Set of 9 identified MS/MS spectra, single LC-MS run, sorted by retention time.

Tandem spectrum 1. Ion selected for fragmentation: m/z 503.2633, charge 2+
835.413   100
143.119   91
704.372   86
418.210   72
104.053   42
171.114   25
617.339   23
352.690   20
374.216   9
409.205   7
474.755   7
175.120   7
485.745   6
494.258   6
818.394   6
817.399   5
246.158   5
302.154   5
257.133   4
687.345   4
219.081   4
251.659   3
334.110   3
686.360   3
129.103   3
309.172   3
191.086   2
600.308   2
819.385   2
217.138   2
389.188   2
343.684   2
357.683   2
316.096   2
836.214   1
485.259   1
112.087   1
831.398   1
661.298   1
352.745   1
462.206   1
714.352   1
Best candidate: GIMSDKQAR
How sure: confident, 99%
Formula: C40H72N14O14S
Annotation:
ion	m/z
y7	835.413
a2	143.119
y6	704.372
y7^2	418.210
imm. M	104.053
b2	171.114
y5	617.339
y6^2	352.690
y3	374.216
y7-H2O^2	409.205
y8^2	474.755
y1	175.120
precursor-H2O^2	494.258
y7-NH3	818.394
y7-H2O	817.399
y2	246.158
b3	302.154
y6-NH3	687.345
int MS	219.081
y4^2	251.659
int MSD	334.110
y6-H2O	686.360
y5^2	309.172
int MS-CO	191.086
y5-NH3	600.308
b4	389.188
y6-H2O^2	343.684
int MSD-H2O	316.096
imm. R-NH3	112.087
int MSDK	462.206

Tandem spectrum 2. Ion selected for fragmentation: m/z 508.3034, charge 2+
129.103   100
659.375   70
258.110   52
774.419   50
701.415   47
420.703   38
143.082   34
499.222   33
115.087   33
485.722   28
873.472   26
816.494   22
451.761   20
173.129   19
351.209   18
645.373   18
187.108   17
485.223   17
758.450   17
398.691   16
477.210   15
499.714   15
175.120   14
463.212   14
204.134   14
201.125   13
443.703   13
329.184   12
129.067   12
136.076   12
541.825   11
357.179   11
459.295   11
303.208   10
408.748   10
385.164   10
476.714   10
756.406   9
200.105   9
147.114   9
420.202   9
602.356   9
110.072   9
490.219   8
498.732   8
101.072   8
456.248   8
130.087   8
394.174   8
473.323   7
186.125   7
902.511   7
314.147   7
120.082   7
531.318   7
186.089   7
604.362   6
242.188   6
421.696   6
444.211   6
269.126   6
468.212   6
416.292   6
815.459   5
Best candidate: LKEWGLAAK
How sure: probable, 90%
Formula: C48H78N12O12
Annotation:
ion	m/z
y1-H2O	129.103
y7	774.419
y8^2	451.761
y6	645.373
y2-NH3	201.125
y5	459.295
y7-H2O	756.406
y1	147.114
y1-NH3	130.087
y8	902.511
b2	242.188
Likely co-fragmented peptide: AADVGADLVGK, charge 2, m/z 508.28; its peaks: b2 143.082, y2 204.134, b3 258.110, b4 357.179, y4 416.292, y5 531.318, y6 602.356, y7 659.375, y8 758.450, y9 873.472

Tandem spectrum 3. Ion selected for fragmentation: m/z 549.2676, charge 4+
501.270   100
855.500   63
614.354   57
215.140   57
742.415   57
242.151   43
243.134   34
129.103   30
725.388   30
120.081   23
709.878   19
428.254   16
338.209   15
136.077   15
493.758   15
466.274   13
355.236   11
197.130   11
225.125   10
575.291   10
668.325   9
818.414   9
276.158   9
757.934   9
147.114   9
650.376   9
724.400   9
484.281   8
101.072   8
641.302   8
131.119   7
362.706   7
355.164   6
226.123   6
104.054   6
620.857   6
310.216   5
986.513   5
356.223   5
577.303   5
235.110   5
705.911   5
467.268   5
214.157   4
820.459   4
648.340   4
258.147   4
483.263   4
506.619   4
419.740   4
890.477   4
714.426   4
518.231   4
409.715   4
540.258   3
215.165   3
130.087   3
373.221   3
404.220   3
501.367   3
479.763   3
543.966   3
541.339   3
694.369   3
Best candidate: AKRFEADPAYADFATM[Oxidation]M[Oxidation]VK
How sure: probable, 90%
Formula: C97H148N24O30S2
Annotation:
ion	m/z
b5-H2O	614.354
y1-H2O	129.103
imm. F	120.081
imm. Y	136.077
b9^2	493.758
b10^2	575.291
b12^2	668.325
b7	818.414
y1	147.114
y5	641.302
imm. M	104.054
b9	986.513
y5-CH4SO	577.303
y6-CH4SO	648.340
b7^2	409.715
y4	540.258
y1-NH3	130.087
Likely co-fragmented peptide: EIIQLPQEK, charge 2, m/z 549.32; its peaks: b2 243.134, y2 276.158, b3 356.223, y3 404.220, b4 484.281, y4 501.270, y6 742.415, y7 855.500

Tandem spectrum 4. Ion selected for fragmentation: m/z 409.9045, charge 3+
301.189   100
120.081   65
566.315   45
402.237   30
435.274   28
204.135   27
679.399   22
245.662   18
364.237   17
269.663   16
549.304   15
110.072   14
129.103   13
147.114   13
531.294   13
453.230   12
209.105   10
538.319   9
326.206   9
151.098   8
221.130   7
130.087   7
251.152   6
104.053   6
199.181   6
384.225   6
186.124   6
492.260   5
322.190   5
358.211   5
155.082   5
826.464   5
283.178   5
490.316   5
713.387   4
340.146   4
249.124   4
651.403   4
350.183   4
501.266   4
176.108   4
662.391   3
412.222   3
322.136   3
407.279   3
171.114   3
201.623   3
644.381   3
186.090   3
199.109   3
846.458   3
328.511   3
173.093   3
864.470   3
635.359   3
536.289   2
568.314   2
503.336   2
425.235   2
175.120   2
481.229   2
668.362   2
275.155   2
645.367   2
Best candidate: LLHAMIFTPGK
How sure: confident, 99%
Formula: C58H94N14O13S
Annotation:
ion	m/z
y3	301.189
imm. F	120.081
b5	566.315
y4	402.237
b4	435.274
y2	204.135
b6	679.399
b3	364.237
y5	549.304
imm. H	110.072
y1-H2O	129.103
y1	147.114
y5-H2O	531.294
int LHAM	453.230
int HA	209.105
a5	538.319
y3^2	151.098
int FT-CO	221.130
y1-NH3	130.087
int LH	251.152
imm. M	104.053
a2	199.181
y4-H2O	384.225
y2-H2O	186.124
y9-H2O^2	492.260
int LHA	322.190
int PG	155.082
b7	826.464
y3-H2O	283.178
int HAM	340.146
int FT	249.124
a6	651.403
y9^2	501.266
y6	662.391
a4	407.279
int TP-CO	171.114
y4^2	201.623
y6-H2O	644.381
int TP	199.109
y8-H2O	846.458
y8	864.470
y5^2	275.155
y6-NH3	645.367

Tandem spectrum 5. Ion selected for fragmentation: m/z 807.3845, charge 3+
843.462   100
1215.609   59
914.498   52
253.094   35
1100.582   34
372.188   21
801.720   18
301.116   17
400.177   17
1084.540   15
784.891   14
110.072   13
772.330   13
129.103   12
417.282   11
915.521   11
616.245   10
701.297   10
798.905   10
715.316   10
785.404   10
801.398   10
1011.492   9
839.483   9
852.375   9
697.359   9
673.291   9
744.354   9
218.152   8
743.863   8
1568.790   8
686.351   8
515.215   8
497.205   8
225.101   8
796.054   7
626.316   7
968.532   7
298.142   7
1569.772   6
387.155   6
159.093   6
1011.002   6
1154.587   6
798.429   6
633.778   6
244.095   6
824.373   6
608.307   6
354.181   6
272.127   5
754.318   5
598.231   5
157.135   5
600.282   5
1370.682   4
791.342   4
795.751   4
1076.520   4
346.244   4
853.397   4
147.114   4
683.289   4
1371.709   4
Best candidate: DHFTDVHPTTDWEGTINHAVK
How sure: confident, 99%
Formula: C107H154N30O35
Annotation:
ion	m/z
b2	253.094
precursor-NH3^3	801.720
y19^2	1084.540
y14^2	784.891
imm. H	110.072
y1-H2O	129.103
b5	616.245
b6	715.316
precursor-H2O^3	801.398
y8	839.483
b7	852.375
y14	1568.790
a2	225.101
y11-H2O^2	626.316
y9	968.532
imm. W	159.093
y18^2	1011.002
y10	1154.587
b11^2	633.778
a7	824.373
b5-H2O	598.231
y12	1370.682
b13^2	791.342
y1	147.114

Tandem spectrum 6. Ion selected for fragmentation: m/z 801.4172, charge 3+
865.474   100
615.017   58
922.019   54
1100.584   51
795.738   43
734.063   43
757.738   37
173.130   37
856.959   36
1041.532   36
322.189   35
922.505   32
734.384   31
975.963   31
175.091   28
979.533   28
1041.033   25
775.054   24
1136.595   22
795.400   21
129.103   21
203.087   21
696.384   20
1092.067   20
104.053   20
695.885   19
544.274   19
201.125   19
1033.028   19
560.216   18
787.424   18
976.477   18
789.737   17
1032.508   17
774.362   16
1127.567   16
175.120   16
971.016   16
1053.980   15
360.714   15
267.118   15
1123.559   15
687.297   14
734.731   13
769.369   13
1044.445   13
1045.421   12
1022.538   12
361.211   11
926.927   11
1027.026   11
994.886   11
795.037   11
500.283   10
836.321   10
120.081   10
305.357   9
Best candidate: MAGGQDIPIEERAGKEIREFR
How sure: probable, 90%
Formula: C102H168N32O33S
Annotation:
ion	m/z
y14^2	865.474
y15^2	922.019
y19^2	1100.584
precursor-NH3^3	795.738
y19^3	734.063
y20^3	757.738
y14-NH3^2	856.959
b19^2 M+1	1041.532
y2	322.189
a2	175.091
y16^2	979.533
b19^2	1041.033
b2	203.087
y11^2 M+1	696.384
y19-NH3^2	1092.067
imm. M	104.053
y11^2	695.885
b6	560.216
y1	175.120
y16-NH3^2	971.016
y5^2	360.714
imm. F	120.081

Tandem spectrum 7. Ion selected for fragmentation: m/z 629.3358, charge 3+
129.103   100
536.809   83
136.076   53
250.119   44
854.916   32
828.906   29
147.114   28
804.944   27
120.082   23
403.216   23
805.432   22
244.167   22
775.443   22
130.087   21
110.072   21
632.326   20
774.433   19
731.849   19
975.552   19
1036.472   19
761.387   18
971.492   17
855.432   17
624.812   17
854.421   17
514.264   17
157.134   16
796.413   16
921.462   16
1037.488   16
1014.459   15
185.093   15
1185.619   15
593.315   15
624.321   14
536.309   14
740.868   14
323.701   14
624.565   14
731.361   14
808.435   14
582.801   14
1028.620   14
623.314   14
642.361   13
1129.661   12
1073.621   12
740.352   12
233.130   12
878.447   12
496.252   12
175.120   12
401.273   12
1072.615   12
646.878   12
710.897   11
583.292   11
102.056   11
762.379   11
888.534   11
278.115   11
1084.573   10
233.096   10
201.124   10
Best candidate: NYSTGAYTSALNQVIRK
How sure: probable, 90%
Formula: C82H132N24O27
Annotation:
ion	m/z
y1-H2O	129.103
imm. Y	136.076
a2	250.119
y1	147.114
y15^2	804.944
y1-NH3	130.087
y15-NH3^2	796.413
y9	1028.620
y10	1129.661
y11^2	646.878
y13^2	710.897
b2	278.115

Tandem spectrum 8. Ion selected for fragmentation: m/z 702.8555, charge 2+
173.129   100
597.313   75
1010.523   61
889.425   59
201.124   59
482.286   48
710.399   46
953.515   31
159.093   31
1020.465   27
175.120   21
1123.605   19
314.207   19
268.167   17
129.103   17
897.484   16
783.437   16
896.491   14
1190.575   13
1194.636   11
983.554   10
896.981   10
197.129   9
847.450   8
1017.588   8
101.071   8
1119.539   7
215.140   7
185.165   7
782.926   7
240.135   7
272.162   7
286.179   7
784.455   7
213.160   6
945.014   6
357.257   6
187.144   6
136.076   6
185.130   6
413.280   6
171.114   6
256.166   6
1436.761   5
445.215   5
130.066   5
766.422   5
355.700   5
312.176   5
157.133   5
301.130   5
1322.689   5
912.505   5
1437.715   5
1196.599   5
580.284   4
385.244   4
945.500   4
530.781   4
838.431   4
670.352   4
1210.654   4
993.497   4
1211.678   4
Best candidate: ITAVMPYYGYAR
How sure: probable, 90%
Formula: C66H97N15O17S
Annotation:
ion	m/z
y7	889.425
y8	1020.465
y1	175.120
b3-H2O	268.167
y10	1190.575
b2-H2O	197.129
y9	1119.539
b2	215.140
b3	286.179
a2	187.144
imm. Y	136.076
y7^2	445.215
b4	385.244

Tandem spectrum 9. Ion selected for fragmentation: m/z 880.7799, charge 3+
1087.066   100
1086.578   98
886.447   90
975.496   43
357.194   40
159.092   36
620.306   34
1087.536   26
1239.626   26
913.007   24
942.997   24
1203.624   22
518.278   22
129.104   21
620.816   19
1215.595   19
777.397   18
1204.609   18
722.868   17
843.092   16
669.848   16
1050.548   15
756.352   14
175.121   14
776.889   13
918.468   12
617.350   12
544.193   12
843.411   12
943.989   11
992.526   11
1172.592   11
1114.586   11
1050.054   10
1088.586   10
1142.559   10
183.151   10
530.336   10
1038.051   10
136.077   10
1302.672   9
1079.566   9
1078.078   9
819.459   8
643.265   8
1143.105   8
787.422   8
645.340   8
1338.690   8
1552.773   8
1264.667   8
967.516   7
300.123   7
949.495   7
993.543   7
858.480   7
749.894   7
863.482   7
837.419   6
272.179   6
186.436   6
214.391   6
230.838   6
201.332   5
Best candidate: APLTIGHEFSGEVVDIGSDVVGWQK
How sure: probable, 90%
Formula: C119H182N30O38
Annotation:
ion	m/z
y9	975.496
imm. W	159.092
b12^2	620.306
b12	1239.626
y11	1203.624
y4	518.278
y1-H2O	129.104
b15^2 M+1	777.397
b13^2	669.848
b15^2	776.889
y8	918.468
y5	617.350
y10	1088.586
y12	1302.672
b8	819.459
b13	1338.690
b15	1552.773

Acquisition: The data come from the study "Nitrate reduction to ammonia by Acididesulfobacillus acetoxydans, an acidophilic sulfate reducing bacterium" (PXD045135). Organism: Acididesulfobacillus acetoxydans. Sample details: strain: DSM 29876; material: cells; medium: anoxic basal medium with glycerol and yeast extract; time: mid-exponential phase; treatment: sulfate as electron acceptor (20 mM sulfate). The digesting enzyme was trypsin. The measurements used Orbitrap Exploris 480 as the mass spectrometer and HCD for fragmentation.